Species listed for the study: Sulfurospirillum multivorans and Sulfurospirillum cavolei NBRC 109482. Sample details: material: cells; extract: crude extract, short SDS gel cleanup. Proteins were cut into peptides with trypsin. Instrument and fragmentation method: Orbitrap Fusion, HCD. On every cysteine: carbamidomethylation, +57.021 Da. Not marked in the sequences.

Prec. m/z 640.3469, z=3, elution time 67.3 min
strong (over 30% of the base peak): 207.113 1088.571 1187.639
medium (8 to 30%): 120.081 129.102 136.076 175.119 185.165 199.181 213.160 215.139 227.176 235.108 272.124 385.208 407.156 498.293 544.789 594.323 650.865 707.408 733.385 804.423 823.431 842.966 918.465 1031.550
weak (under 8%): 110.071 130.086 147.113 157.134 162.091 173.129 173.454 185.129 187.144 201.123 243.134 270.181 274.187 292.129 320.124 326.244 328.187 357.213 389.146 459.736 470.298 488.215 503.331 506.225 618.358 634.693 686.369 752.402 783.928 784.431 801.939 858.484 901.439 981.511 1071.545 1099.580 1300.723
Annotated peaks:
y1 +R: 175.119
y4 +SIK: 503.331
y5 +D: 618.358
y6 +D: 733.385
y7 +A: 804.423
y8 +N: 918.465
y8++: 459.736
y9 +L: 1031.550
y10 +G: 1088.571
y10++: 544.789
y11 +V: 1187.639
y11++: 594.323
y12 +I: 1300.723
y12++: 650.865
y13++ +L: 707.408
y16++ +GDV: 842.966
b2 +SF: 235.108
b3 +G: 292.129
b4 +D: 407.156
b5 +V: 506.225
y8-NH3: 901.439
y10-NH3: 1071.545
b4-H2O: 389.146
b5-H2O: 488.215
a2: 207.113
internal-SI-CO: 173.129
internal-VL-CO: 185.165
internal-LI-CO: 199.181
internal-SI: 201.123
internal-VL: 213.160
internal-LI: 227.176
internal-IVG: 270.181
internal-GDV: 272.124
internal-FGD: 320.124
internal-VLI: 326.244
internal-DVL: 328.187
internal-GDVL: 385.208
imm(F): 120.081
Putative IDs:
- SFGDVLIVGLNADDSIKR [high, 99%]
PTMs: none
Formula: C84H139N23O28
Precursor mass error: +1.5 ppm
Bonds covered: 14 of 17
From protein: Bifunctional protein HldE (hldE, A0AA86DYX6)
Position in protein: 367-384
Organism: Sulfurospirillum multivorans
Observed mass: 1918.019 Da
Order not shown by the fragments: S1-F2, S15-K17